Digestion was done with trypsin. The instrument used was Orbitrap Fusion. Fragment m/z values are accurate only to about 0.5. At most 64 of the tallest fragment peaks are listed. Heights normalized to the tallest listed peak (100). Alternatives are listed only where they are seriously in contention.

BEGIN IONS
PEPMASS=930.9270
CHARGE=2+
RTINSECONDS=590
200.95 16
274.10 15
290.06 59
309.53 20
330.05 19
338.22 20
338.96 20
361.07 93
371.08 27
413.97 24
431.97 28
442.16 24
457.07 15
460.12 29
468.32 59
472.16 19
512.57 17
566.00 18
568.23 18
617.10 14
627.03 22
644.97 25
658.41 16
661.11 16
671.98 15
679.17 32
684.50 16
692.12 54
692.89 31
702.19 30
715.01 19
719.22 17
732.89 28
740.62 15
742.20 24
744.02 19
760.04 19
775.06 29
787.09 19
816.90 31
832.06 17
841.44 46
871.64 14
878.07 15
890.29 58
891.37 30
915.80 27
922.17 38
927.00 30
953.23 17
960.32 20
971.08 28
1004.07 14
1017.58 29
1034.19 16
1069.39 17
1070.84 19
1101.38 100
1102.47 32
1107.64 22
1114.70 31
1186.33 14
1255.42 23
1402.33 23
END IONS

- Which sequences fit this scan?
  SSDAVEGNPNPNPNPSHK
Probability correct: 99%
Other contenders: none found

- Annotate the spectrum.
  290.06 = b3, 361.07 = b4, 371.08 = y3, 431.97 = a5, 442.16 = b5-H2O, 460.12 = b5, 468.32 = y4, 679.17 = y6, 742.20 = b8-H2O, 760.04 = b8, 890.29 = y8, 891.37 = y8 iso1, 922.17 = precursor-H2O 2+, 953.23 = b10-H2O, 1101.38 = y10, 1102.47 = y10 iso1, 1255.42 = y12-NH3

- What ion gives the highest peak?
  Identity of m/z 1101.38: y10 - the last 10 residues (PNPNPNPSHK), charge 1+.

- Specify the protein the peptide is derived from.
  Integrator complex subunit 14 (IntS14, Q9VPY0, Drosophila melanogaster), residues 191 to 208.

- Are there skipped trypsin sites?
  Missed sites: 0.